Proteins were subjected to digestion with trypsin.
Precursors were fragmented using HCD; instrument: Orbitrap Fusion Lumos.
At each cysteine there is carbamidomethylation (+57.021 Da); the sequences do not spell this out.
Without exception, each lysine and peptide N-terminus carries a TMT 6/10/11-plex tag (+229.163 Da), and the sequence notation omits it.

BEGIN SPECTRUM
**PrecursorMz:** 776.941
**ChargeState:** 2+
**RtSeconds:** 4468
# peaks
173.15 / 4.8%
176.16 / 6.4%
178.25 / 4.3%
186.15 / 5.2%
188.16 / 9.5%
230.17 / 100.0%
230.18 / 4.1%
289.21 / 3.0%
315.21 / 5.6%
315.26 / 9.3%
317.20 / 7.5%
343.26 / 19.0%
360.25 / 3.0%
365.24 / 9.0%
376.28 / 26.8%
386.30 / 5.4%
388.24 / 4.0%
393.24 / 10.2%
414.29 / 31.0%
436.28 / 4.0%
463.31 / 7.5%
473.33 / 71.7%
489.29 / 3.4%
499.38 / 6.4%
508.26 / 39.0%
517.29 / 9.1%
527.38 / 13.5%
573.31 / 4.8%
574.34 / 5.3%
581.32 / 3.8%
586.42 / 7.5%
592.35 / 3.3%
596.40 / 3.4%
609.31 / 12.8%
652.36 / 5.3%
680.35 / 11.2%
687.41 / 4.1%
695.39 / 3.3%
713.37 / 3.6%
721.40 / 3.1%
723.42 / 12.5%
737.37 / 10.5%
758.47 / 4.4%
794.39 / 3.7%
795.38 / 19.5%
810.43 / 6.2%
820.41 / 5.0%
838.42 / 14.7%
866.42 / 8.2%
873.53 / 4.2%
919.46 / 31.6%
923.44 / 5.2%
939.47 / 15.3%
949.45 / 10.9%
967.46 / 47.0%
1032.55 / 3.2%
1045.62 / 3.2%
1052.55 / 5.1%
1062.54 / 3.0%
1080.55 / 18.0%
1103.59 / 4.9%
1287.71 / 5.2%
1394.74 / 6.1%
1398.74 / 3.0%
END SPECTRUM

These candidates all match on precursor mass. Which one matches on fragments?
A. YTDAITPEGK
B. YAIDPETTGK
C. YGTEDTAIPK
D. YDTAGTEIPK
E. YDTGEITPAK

The answer is D. Ion matches (b and y): 5 for A, 2 for B, 9 for C, 13 for D and 6 for E.

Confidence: very strong, 99%
Peaks accounted for: intact tag = 230.17, y2 = 473.33, b7 = 967.46, b2 = 508.26, y1 = 376.28, b8 = 1080.55, a7 = 939.47, b6 = 838.42, b3 = 609.31, b4 = 680.35, b7-18 = 949.45, b5 = 737.37, b1 = 393.24, a1 = 365.24, y3 = 586.42, a6 = 810.43, a4 = 652.36, a8 = 1052.55, b6-18 = 820.41, y6 = 873.53, a3 = 581.32, y8 = 1045.62, b8-18 = 1062.54